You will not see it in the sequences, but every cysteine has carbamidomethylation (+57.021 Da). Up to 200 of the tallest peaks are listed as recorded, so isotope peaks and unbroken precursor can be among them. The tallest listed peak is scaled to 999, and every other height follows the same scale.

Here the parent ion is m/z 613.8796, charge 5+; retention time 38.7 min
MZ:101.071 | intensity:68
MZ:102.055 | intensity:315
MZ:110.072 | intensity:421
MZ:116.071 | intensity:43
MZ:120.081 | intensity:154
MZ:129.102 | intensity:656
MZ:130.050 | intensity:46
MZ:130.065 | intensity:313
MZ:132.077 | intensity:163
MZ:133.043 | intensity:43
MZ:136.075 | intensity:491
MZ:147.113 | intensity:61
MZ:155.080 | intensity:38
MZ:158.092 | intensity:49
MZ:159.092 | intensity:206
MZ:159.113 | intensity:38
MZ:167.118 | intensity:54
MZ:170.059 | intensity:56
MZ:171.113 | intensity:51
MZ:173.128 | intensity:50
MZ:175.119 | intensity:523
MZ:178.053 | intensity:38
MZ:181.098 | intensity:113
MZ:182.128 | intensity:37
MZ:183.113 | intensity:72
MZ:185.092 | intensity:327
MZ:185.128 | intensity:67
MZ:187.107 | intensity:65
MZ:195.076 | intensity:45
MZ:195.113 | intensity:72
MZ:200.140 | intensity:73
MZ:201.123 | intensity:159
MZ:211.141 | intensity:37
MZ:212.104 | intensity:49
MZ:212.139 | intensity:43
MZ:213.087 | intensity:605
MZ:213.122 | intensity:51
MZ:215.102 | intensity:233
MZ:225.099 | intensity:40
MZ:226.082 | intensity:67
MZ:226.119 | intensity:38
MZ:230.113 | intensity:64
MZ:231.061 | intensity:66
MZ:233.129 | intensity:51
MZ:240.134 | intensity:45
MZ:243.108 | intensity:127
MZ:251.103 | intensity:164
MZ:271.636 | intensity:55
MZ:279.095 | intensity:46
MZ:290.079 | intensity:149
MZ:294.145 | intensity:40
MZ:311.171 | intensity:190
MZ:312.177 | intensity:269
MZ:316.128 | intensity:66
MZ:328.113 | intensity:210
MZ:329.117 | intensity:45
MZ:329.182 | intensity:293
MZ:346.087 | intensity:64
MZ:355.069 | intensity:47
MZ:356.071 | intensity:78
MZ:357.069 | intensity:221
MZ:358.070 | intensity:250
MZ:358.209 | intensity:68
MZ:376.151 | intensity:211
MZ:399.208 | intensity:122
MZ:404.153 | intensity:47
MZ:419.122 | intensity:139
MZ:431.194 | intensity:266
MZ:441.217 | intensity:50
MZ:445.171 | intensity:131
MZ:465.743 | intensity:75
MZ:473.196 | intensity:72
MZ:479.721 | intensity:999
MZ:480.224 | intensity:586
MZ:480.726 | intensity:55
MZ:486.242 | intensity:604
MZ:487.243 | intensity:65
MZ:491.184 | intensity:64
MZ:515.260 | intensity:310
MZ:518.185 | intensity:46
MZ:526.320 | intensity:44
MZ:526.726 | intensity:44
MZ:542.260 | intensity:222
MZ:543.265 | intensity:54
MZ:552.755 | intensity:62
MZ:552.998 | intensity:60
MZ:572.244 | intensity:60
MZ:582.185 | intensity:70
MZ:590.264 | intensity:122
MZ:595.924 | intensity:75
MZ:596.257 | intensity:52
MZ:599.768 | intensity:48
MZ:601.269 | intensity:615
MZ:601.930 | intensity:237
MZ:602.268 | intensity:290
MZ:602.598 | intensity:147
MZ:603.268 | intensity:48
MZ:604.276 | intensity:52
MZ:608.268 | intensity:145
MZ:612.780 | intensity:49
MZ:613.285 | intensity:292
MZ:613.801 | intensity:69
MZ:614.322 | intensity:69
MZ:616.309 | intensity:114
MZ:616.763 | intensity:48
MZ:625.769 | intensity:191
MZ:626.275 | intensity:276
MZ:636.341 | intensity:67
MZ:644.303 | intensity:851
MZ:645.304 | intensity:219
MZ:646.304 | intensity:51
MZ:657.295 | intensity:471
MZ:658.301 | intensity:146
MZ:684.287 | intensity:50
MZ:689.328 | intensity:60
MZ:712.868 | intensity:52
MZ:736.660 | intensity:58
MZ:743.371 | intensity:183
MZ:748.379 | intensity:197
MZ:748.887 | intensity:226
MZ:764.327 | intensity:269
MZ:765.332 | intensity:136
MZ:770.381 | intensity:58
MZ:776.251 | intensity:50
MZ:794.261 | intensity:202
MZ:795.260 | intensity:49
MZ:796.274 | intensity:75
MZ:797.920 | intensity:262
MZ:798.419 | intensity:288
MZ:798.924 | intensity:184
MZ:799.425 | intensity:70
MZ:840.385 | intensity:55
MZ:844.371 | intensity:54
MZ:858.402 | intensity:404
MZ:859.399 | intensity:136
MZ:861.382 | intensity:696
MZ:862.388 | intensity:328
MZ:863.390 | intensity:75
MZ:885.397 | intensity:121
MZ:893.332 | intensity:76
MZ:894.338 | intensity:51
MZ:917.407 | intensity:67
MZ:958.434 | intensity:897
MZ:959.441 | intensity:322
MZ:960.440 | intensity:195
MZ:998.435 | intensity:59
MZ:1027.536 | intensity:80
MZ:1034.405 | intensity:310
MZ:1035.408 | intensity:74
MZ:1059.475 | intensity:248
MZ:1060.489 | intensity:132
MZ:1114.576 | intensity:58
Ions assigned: y1 at 175.119; y2 at 312.177; y3 at 399.208; y4 at 486.242; y5 at 601.269; y6 at 764.327; y7 at 861.382; y7^2 at 431.194; y8 at 958.434; y8^2 at 479.721; y9 at 1059.475; y16^2 at 998.435; y18^3 at 736.660; b2 at 200.140; b3 at 329.182; b4 at 515.260; b5 at 644.303; b6 at 743.371; b7 at 858.402; y1-NH3 at 158.092; b2-H2O at 182.128; b2-NH3 at 183.113; b3-H2O at 311.171; b7-H2O at 840.385; b10-H2O^2 at 608.268; a5 at 616.309; PP-CO internal at 167.118; DP-CO internal at 185.092; VD-CO internal at 187.107; PP internal at 195.113; QT-H2O internal at 212.104; DP internal at 213.087; VD internal at 215.102; SH internal at 225.099; QT internal at 230.113; DY-CO internal at 251.103; DY internal at 279.095; CE internal at 290.079; EW internal at 316.128; DPD internal at 328.113; KQT internal at 358.209; PDY internal at 376.151; CEE internal at 419.122; EWE internal at 445.171; YCEE internal at 582.185; PDYCEE internal at 794.261; imm Q at 101.071; imm E at 102.055; imm H at 110.072; imm C(cam) at 133.043; imm Y at 136.075; imm W at 159.092; DPD internal isotope at 329.117; y8^2 isotope at 480.224; y8^2 2nd isotope at 480.726; y4 isotope at 487.243; y5 isotope at 602.268; y5 2nd isotope at 603.268; b5 isotope at 645.304; b5 2nd isotope at 646.304; y6 isotope at 765.332; PDYCEE internal isotope at 795.260; b7 isotope at 859.399; y7 isotope at 862.388; y7 2nd isotope at 863.390; y8 isotope at 959.441; y8 2nd isotope at 960.440
Candidate sequences:
* KAEWEVDPDYCEEVKQTPPYDSSHR	0.99
Modified residues: only the fixed ones
Elemental formula: C133H193N35O47S
Theoretical neutral mass: 3064.3509 Da
Precursor mass error: +3.5 ppm
Cleavages seen: 16 of 24
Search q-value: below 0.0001
Protein: Extracellular serine/threonine protein kinase FAM20C (FAM20C, Q8IXL6)
Position in protein: 416-440
Protein's organism: Homo sapiens
Observed mass: 3064.362 Da

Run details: The analysed material came from Homo sapiens. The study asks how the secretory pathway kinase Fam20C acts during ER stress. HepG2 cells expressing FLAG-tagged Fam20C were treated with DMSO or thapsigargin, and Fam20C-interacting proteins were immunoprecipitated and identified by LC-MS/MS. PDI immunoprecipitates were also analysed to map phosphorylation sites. Conditions of this sample: strain: HepG2; material: cells; genotype: FLAG-tagged Fam20C overexpression; extract: anti-FLAG immunoprecipitation, in-gel digest. Protein digestion was performed with trypsin. Fragmentation: HCD; instrument: Q Exactive.